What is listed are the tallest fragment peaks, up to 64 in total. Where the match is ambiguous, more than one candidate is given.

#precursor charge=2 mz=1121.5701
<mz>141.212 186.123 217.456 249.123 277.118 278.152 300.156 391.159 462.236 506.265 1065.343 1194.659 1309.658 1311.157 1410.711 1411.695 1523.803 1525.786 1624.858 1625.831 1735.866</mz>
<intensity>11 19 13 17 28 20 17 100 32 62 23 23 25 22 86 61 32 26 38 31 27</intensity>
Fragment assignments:
278.152	y2
506.265	y4
1194.659	y10
1309.658	y11
1410.711	y12
1523.803	y13
1624.858	y14
277.118	b2
391.159	b3
1735.866	y15-NH3
249.123	a2
300.156	internal DAI
Peptide call: FENVQTLTDAIYDIILDMK, almost certain
PTMs: none; Chemical formula: C101H160N22O33S; Intensity explained: 66%; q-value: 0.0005; Protein: Phosphatidylinositide phosphatase SAC2 (INPP5F, Q9Y2H2); Stretches of unproven order: F1-E2, V4-Q5, A10-I15, L16-D17, M18-K19

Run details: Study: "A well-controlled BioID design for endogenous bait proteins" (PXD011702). Taxon: Homo sapiens. Digested with trypsin. Instrument | Q Exactive. Multiply charged fragments may be listed at their singly charged m/z, since the data were charge-deconvoluted.